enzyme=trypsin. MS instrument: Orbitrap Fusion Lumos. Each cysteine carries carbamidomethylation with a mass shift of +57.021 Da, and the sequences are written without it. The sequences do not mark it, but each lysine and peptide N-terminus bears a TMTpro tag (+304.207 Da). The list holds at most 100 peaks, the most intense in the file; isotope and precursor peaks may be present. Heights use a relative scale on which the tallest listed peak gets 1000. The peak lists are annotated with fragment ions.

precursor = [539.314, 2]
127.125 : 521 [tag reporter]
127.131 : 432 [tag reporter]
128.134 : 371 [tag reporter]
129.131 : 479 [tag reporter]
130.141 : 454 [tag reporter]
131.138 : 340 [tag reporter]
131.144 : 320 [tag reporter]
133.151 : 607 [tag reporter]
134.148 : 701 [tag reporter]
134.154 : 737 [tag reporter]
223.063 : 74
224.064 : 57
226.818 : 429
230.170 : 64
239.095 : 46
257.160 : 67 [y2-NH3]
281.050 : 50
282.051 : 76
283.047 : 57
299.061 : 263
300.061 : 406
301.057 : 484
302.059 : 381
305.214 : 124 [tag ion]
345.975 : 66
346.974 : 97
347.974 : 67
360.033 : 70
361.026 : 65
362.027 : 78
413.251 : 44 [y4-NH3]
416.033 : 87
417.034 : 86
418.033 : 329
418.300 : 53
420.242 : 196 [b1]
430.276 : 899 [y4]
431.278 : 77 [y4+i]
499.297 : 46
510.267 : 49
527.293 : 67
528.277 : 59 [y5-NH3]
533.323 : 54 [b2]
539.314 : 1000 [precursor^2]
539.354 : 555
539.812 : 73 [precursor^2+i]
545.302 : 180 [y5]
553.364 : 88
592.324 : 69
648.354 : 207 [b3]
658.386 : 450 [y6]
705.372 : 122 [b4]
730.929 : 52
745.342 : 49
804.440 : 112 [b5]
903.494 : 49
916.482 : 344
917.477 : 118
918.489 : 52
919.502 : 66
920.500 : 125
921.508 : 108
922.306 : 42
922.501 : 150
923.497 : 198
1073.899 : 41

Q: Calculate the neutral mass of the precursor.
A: 1076.613 Da. Working: subtract the proton mass 1.00728 from the m/z, then multiply by 2.

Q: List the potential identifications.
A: DIN(deam)GVVR
Confidence in the match: near certain

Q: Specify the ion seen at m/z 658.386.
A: m/z 658.386 is assigned as y6, that is, the last 6 residues (INGVVR), charge 1+.